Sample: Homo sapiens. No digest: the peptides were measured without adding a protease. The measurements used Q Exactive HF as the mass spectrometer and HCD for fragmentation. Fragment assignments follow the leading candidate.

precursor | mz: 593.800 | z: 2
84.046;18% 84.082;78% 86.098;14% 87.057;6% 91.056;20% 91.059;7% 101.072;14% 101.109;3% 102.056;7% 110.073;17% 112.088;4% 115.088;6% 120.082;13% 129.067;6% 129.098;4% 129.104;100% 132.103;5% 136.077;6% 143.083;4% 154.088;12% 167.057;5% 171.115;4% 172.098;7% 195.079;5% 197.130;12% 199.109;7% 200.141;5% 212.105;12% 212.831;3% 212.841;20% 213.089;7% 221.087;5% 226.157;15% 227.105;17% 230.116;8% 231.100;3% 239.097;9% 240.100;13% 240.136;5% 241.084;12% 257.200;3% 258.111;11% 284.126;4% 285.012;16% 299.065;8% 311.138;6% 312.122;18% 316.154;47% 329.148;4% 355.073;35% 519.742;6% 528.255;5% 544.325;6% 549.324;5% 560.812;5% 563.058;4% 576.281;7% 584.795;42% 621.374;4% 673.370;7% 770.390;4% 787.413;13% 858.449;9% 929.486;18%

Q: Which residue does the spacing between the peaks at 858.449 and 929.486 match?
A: The match is alanine (A): gap 71.037, residue mass 71.037.

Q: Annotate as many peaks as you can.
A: 132.103 [y(1)] | 544.325 [y(4)] | 673.370 [y(5)] | 787.413 [y(6)] | 858.449 [y(7)] | 929.486 [y(8)] | 258.111 [b(2)] | 329.148 [b(3)] | 528.255 [b(9)++] | 770.390 [y(6)-NH3] | 240.100 [b(2)-H2O] | 241.084 [b(2)-NH3] | 311.138 [b(3)-H2O] | 312.122 [b(3)-NH3] | 519.742 [b(9)-NH3++] | 101.072 [a(1)] | 230.116 [a(2)] | 584.795 [parent-H2O++] | 84.046 [imm. E-H2O] | 86.098 [imm. L/I] | 87.057 [imm. N] | 102.056 [imm. E] | 112.088 [imm. R-NH3]

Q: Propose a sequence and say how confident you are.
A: QEAANERQQL, 99%

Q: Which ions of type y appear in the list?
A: y1, y4, y5, y6, y7 and y8.

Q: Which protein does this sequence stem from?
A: Amyloid-beta precursor protein (APP, P05067), residues 444 to 453.

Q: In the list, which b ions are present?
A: b2, b3 and b9.